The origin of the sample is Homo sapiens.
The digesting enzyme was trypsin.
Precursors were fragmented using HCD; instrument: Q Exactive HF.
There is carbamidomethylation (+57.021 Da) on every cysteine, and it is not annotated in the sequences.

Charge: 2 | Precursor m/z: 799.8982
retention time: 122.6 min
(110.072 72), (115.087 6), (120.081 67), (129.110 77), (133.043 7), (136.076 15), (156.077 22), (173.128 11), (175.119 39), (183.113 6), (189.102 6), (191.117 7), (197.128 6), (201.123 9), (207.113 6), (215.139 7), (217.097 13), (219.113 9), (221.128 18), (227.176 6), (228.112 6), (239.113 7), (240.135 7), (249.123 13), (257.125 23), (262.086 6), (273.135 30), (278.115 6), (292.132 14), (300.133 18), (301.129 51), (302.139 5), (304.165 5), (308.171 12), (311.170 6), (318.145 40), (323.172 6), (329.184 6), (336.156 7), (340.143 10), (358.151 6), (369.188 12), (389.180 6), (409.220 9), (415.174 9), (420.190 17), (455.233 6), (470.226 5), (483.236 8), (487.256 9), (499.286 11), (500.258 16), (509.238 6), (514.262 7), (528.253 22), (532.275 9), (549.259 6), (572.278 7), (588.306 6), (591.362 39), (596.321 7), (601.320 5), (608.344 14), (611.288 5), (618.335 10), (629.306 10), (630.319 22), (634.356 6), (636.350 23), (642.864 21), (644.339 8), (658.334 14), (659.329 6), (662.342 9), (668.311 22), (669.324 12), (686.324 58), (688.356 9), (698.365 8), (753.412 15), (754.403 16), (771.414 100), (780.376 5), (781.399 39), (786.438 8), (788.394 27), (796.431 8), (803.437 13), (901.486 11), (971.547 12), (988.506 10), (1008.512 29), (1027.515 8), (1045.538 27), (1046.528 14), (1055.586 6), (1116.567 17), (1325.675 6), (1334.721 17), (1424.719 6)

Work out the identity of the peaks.
ion	m/z
y1 +H	156.077
y2 +T	257.125
y3 +Y	420.190
y5 +PL	630.319
y7 +TG	788.394
y8 +I	901.486
y9 +S	988.506
y10 +G	1045.538
y11 +A	1116.567
b3 +FST	336.156
b6 +FAG	611.288
y2-H2O	239.113
y6-H2O	669.324
y10-H2O	1027.515
y10-H2O 2+	514.262
b2-H2O	217.097
b3-H2O	318.145
a2	207.113
int(AGSI)	329.184
imm H	110.072
imm F	120.081
imm Y	136.076

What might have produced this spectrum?
* FSTFAGSITGPLYTH (confident, 99%)

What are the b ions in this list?
b3 and b6.

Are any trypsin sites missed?
Missed sites: 0.